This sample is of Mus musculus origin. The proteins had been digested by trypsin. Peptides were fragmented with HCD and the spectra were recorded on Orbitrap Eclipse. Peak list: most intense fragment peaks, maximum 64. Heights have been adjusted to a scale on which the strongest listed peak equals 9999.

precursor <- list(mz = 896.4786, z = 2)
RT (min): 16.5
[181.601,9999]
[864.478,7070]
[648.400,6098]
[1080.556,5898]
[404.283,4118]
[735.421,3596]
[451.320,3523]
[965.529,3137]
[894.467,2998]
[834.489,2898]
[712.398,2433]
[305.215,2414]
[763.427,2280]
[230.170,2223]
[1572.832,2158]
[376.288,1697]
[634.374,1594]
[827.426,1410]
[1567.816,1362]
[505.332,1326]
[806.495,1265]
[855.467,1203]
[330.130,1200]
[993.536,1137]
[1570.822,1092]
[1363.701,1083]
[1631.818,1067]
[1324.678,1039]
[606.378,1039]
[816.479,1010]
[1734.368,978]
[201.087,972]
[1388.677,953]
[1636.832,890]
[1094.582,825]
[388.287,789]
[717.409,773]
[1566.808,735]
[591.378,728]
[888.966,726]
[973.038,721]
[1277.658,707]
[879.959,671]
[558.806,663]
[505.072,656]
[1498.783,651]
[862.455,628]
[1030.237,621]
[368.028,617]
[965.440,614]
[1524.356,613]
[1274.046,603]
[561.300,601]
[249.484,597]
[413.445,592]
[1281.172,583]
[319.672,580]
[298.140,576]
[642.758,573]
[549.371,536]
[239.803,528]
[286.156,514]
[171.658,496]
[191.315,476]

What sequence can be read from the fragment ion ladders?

The neutral mass is 1790.943 Da for the 2+ precursor at m/z 896.4786.

Starting from water plus a proton (19.018), the y series reads from the C-terminus:
y1 451.320: +432.302 = K(+304.21)
y ion 712.398: +261.078 = a mass that would fit C(+57.02) + T, or M(+15.99) + N
y ion 827.426: +115.028 = a mass that would fit D
y ion 1388.677: +561.251 = a gap (residues unknown)
Mass difference, last y ion to MH+: 403.27 = V with the terminal +304.21

b series, read from the N-terminus, starting from a proton (1.007):
b1 404.283: +403.276 = V with the terminal +304.21
b2 505.332: +101.049 = T
b3 634.374: +129.042 = E
b4 735.421: +101.047 = T
b5 834.489: +99.068 = V
b6 965.529: +131.040 = M
b7 1080.556: +115.027 = a mass that would fit D

So far the sequence reads [TMTpro]-VTETVM(115.027 Da)(261.078 Da)K[TMTpro], with masses in place of the unread parts.

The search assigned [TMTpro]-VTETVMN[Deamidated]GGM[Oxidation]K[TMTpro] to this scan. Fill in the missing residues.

Gap 115.027 -> N[Deamidated] (115.027)
Gap 261.078 -> GGM[Oxidation] (261.078)
The whole peptide comes to 1790.940 Da, against 1790.943 measured.

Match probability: 0.99
What each peak is: 305.22 -> intact tag; 376.29 -> a1; 404.28 -> b1; 451.32 -> y1; 505.33 -> b2; 591.38 -> y3-CH4SO; 606.38 -> a3; 634.37 -> b3; 648.40 -> y4-CH4SO; 712.40 -> y4; 717.41 -> b4-H2O; 735.42 -> b4; 763.43 -> y5-CH4SO; 806.50 -> a5; 816.48 -> b5-H2O; 827.43 -> y5; 834.49 -> b5; 864.48 -> parent-CH4SO(2+); 894.47 -> y6-CH4SO; 965.53 -> b6; 993.54 -> y7-CH4SO; 1080.56 -> b7; 1094.58 -> y8-CH4SO; 1324.68 -> y10-CH4SO; 1388.68 -> y10